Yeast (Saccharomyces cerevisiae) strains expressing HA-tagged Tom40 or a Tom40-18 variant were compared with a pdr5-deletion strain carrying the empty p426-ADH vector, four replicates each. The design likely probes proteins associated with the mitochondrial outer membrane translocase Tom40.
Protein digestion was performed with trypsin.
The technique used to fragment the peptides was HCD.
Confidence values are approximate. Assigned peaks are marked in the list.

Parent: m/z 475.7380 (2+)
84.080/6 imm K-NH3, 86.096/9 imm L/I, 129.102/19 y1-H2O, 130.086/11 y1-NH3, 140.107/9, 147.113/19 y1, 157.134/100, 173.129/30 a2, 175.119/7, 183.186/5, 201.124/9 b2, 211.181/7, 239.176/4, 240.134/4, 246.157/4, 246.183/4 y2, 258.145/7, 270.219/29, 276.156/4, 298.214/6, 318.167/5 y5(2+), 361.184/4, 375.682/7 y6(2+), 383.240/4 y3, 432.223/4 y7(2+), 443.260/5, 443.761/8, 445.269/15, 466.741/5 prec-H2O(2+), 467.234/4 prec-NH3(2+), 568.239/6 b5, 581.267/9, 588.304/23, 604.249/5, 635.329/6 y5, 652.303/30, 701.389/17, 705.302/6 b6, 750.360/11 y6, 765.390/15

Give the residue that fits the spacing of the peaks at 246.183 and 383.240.
The step is 137.057; histidine (H) has residue mass 137.059 and matches it.

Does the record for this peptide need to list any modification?
No modifications to list.

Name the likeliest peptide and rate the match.
#1 SLDHDHVK, 0.99

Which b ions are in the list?
b2, b5 and b6.

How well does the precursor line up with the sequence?
The theoretical m/z is 475.7381, which gives an error of -0.3 ppm.